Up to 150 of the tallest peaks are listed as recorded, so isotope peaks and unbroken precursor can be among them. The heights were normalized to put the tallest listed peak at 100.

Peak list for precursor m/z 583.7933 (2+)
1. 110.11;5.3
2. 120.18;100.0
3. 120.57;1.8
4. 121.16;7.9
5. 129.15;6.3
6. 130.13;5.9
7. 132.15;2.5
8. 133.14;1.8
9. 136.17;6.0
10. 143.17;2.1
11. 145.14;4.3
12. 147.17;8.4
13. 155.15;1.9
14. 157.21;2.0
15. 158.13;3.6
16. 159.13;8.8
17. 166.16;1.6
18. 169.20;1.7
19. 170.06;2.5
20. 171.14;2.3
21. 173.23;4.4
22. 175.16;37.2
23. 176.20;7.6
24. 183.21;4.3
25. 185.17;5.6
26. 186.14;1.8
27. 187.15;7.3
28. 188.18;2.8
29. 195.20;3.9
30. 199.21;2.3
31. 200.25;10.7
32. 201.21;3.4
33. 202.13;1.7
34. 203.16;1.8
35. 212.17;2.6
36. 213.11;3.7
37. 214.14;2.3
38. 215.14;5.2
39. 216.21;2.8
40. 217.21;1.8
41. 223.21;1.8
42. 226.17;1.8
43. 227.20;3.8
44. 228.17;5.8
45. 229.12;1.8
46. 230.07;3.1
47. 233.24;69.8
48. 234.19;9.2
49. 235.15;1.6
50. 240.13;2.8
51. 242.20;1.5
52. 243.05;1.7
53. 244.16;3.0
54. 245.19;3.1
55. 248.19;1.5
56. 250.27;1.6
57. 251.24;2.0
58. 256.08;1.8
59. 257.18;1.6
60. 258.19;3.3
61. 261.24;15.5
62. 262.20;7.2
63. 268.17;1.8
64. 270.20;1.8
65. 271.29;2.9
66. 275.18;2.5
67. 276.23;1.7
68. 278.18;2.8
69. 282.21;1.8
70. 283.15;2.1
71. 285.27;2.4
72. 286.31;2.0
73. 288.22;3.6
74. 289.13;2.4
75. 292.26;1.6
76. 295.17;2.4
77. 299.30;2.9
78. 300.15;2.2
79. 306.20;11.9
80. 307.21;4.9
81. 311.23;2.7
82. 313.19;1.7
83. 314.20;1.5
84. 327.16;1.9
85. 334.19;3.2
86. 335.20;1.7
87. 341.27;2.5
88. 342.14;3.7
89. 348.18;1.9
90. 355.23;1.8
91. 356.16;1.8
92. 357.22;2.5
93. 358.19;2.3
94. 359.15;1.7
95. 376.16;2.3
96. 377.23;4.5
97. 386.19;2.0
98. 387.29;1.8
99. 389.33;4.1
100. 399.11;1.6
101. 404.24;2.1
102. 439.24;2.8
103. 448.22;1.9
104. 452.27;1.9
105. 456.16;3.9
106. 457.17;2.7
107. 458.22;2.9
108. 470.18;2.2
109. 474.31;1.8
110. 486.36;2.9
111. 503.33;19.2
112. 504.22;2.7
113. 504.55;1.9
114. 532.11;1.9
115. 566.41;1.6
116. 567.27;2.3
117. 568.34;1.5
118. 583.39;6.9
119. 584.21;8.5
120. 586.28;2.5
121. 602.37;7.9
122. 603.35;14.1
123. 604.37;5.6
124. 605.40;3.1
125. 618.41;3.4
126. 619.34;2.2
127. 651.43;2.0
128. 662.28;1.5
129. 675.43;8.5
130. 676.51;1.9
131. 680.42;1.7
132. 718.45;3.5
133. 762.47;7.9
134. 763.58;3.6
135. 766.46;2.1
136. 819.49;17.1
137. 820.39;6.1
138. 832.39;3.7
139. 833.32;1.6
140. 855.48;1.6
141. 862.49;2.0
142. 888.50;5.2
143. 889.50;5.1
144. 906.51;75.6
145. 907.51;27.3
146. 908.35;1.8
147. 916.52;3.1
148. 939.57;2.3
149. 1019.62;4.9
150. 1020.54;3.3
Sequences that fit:
- FLSGSGDNTLR	0.99
Chemical formula: C49H79N15O18; Theoretical neutral mass: 1165.5728 Da; Share of listed intensity explained: 39%; Bond coverage: 10 of 10; Protein: Eukaryotic translation initiation factor 3 subunit I (409258, A0A7M7R5N5); Protein positions: 67-77; Taxon: Apis mellifera
Peak annotations:
175.16  y1
288.22  y2
389.33  y3
503.33  y4
618.41  y5
675.43  y6
762.47  y7
819.49  y8
906.51  y9
1019.62  y10
261.24  b2
157.21  y1-H2O
158.13  y1-NH3
271.29  y2-NH3
486.36  y4-NH3
888.50  y9-H2O
862.49  b9-NH3
233.24  a2
504.22  y4 M+1
676.51  y6 M+1
763.58  y7 M+1
820.39  y8 M+1
907.51  y9 M+1
1020.54  y10 M+1

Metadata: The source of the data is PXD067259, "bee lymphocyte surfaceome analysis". Species sampled: Apis mellifera. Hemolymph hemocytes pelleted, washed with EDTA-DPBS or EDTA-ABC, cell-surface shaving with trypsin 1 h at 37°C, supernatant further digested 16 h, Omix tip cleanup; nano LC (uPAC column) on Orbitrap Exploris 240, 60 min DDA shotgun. Sample details: material: hemocytes; extract: cell-surface tryptic shaving peptides. The enzyme used for digestion was trypsin. Instrument: Orbitrap Exploris 240; fragmentation: HCD. Fragments were measured at unit resolution, so match them within 0.5 m/z.